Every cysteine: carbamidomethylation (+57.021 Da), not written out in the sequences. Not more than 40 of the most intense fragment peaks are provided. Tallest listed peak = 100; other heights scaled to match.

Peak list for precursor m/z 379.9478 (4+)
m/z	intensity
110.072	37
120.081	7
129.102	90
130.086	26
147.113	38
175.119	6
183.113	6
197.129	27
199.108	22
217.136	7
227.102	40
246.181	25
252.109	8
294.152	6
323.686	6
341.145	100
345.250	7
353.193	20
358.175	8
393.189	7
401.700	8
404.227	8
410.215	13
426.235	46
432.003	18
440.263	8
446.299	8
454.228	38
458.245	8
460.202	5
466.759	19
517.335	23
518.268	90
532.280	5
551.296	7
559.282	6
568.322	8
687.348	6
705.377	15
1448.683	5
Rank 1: PENIMLNHQGHVK [secure]
Molecular formula: C65H105N21O19S; Theoretical neutral mass: 1515.7616 Da; Organism: Homo sapiens; Measured neutral mass: 1515.762 Da
Peak annotations: 341.15 [b3] | 129.10 [y1-H2O] | 426.24 [a4] | 227.10 [b2] | 147.11 [y1] | 454.23 [b4] | 110.07 [imm H] | 130.09 [y1-NH3] | 246.18 [y2] | 199.11 [a2] | 353.19 [y6^2+] | 466.76 [y8^2+] | 705.38 [y6] | 410.22 [y7^2+] | 458.25 [y8-NH3^2+] | 568.32 [y5] | 440.26 [y4] | 401.70 [y7-NH3^2+] | 252.11 [internal NH] | 551.30 [y5-NH3] | 532.28 [y9^2+] | 460.20 [internal HQGH]

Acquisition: Source organism: Homo sapiens. The digest was prepared with trypsin. Which fragmentation method? HCD.